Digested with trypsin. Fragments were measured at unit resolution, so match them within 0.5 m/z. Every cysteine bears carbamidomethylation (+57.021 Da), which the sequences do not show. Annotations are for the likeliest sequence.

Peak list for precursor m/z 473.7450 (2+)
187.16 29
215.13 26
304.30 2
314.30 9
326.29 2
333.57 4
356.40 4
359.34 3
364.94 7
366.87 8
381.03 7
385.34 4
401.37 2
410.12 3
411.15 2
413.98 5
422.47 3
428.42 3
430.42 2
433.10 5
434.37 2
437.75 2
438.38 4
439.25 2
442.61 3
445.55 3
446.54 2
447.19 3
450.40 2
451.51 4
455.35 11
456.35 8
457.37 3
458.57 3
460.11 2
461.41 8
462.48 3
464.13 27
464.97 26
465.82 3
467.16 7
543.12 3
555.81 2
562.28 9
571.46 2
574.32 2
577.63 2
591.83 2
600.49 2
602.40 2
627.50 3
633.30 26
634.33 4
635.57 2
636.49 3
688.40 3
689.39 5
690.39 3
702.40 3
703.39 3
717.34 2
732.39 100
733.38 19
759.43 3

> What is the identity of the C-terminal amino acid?
Arginine (R).

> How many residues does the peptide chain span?
A total of 8 residues.

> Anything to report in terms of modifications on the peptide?
None to report.

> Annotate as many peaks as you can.
mz,ion
187.16,a2
215.13,b2
304.30,y2
314.30,b3
366.87,y6^2
385.34,b4
562.28,y4
633.30,y5
634.33,y5 isotope
732.39,y6
733.38,y6 isotope

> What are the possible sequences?
TIVAEEER
P(correct): 0.99